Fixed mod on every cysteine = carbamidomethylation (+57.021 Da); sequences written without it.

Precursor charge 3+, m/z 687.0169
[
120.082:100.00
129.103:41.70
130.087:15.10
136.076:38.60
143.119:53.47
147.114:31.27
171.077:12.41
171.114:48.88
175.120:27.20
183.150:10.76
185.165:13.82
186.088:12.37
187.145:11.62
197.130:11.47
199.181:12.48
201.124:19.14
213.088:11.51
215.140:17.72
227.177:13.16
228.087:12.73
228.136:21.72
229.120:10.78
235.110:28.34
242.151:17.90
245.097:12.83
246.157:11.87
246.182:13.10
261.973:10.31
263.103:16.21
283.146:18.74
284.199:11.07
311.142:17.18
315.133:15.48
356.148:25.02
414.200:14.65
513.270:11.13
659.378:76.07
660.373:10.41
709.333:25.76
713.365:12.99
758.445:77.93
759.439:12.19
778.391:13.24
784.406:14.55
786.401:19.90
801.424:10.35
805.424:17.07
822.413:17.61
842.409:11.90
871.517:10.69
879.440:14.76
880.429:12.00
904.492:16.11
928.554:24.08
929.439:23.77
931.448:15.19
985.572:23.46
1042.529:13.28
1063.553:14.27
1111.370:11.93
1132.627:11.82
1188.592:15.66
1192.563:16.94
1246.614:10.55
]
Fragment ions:
120.082,imm(F)
143.119,a2
171.114,b2
175.120,y1
242.151,b3
284.199,int LAV
786.401,y15++
842.409,y8
929.439,y9
1042.529,y10
1246.614,y12
Best candidate: GLAVM[+15.9949]PDLGFLSASHDGSIR (0.90)
Calculated monoisotopic mass: 2058.0204 Da
Precursor mass error: +4.1 ppm
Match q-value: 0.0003

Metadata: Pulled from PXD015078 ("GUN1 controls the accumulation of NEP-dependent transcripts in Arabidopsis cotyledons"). The sample originates from Arabidopsis thaliana. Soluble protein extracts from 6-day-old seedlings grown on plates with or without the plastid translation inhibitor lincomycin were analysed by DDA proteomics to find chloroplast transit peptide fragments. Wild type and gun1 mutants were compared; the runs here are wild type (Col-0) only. Sample details: strain: Col-0; genotype: wild type; material: seedlings (cotyledons); treatment: none (no lincomycin); time: 6 days after sowing; extract: soluble protein fraction. The peptides come from proteins digested with trypsin. Instrument of acquisition: Q Exactive.